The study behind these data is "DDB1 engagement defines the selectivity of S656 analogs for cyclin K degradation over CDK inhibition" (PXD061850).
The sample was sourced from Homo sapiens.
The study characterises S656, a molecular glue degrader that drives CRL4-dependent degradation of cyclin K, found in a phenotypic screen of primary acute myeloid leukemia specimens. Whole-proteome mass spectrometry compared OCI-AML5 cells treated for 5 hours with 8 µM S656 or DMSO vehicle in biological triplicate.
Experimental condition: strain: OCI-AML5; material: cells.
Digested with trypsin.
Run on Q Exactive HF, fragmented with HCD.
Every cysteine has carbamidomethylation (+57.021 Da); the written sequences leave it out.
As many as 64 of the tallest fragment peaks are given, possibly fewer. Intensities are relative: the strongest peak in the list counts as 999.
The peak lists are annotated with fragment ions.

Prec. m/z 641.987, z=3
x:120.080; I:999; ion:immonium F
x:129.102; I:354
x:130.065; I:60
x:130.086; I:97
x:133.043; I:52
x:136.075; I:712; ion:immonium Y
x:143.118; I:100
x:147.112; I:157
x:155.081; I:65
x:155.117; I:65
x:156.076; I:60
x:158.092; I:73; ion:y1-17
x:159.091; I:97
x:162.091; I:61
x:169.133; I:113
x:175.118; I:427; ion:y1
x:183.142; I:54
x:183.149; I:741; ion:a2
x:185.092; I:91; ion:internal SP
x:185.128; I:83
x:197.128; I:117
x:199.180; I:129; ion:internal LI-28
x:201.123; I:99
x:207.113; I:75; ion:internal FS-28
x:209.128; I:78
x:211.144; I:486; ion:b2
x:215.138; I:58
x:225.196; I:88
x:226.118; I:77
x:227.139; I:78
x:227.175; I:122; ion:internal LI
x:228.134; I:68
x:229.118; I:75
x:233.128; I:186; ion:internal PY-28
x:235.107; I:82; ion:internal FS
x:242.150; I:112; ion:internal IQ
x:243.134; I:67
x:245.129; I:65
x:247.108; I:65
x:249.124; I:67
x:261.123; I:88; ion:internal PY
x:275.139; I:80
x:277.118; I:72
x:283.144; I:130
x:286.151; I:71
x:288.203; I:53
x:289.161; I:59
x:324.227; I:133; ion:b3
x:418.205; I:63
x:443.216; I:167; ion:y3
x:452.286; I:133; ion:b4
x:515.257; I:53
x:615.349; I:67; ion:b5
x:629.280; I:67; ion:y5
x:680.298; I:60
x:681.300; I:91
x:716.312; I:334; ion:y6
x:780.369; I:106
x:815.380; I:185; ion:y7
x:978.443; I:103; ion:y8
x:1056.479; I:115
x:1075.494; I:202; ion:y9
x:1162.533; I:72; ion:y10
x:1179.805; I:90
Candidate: (+26)-ALIQYFSPYVSADMHR [probable]
Theoretical neutral mass: 1922.9349 Da; Share of listed intensity explained: 63%; Organism: Homo sapiens; Precursor neutral mass: 1922.939 Da; Residues the ladder does not order: A1-L2, A12-D13, M14-H15